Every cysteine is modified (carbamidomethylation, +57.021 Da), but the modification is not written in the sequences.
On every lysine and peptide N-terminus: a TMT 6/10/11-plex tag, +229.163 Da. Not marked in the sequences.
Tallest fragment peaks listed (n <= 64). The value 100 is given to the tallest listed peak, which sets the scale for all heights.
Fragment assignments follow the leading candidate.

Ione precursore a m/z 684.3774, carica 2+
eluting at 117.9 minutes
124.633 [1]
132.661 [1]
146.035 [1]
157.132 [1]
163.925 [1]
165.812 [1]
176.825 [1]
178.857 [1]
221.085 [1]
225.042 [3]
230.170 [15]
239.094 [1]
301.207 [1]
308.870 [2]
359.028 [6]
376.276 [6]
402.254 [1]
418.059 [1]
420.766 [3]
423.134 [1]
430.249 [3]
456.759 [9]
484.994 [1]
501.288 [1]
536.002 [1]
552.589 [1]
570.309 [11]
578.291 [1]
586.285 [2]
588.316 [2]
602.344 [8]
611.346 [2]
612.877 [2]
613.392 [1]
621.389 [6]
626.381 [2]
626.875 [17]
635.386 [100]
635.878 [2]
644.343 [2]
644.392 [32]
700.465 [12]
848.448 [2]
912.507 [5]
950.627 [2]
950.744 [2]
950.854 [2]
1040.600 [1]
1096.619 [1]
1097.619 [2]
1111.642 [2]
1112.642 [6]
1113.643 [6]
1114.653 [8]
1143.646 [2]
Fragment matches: y1 +K at 376.276 | y4 +PAR at 700.465 | b1 +A at 301.207 | b2 +E at 430.249 | b3 +A at 501.288 | y6-H3PO4(2+) at 420.766 | b4-H3PO4 at 570.309 | a2 at 402.254 | precursor-H3PO4(2+) at 635.386 | whole tag at 230.170
Best hit: AEAS(ph)PARK
Chance of being right: 95%
Formula: C50[13C]8H101N14[15N]2O19P
Monoisotopic mass: 1366.7376 Da
Mass error: +2.0 ppm
Matched intensity: 49%
Bond coverage: 5 of 7
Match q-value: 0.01
Neutral mass: 1366.740 Da
Order not shown by the fragments: P5-R7

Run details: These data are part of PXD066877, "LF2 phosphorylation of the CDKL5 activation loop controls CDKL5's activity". The sample originates from Chlamydomonas reinhardtii. Conditions of this sample: method: TMT 6-plex, Q Exactive Plus. Digest: trypsin. Fragmentation was carried out by HCD.